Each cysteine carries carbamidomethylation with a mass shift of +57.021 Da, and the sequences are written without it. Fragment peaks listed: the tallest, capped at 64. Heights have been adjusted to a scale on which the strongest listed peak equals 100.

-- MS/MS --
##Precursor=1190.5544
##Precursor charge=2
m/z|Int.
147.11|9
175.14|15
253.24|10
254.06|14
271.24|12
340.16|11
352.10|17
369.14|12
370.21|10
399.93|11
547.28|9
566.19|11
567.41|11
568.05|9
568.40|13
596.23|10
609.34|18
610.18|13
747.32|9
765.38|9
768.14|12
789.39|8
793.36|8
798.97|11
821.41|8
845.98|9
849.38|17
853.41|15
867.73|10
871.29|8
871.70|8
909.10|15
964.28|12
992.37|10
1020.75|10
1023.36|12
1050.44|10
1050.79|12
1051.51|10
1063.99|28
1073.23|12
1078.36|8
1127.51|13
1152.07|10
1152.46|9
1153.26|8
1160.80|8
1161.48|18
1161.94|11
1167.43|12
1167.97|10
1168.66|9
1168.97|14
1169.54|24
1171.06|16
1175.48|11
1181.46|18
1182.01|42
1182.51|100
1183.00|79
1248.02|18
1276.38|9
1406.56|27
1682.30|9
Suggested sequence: RPDVVSPGGNAYGEEMTATCLR, very likely
Elemental formula: C98H158N30O35S2
Theoretical neutral mass: 2379.0947 Da
Intensity explained: 28%
Cleavages seen: 6 of 21
Measured neutral mass: 2379.094 Da
Stretches of unproven order: R1-P2, S6-A11, G13-L21
Ion assignments: precursor-NH3(2+) = 1182.51; precursor-H2O(2+) = 1182.01; y20(2+) = 1063.99; b3-NH3 = 352.10; y1 = 175.14; b2 = 254.06; y10 = 1167.43; y2-NH3 = 271.24; b3 = 369.14; b5 = 567.41; b11 = 1050.44

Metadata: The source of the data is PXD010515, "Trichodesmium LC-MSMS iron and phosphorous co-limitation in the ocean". Taxon: Trichodesmium erythraeum IMS101. Sample conditions: strain: IMS101. The protease here was trypsin. MS used: Orbitrap Fusion. Fragment tolerance: 0.5 m/z.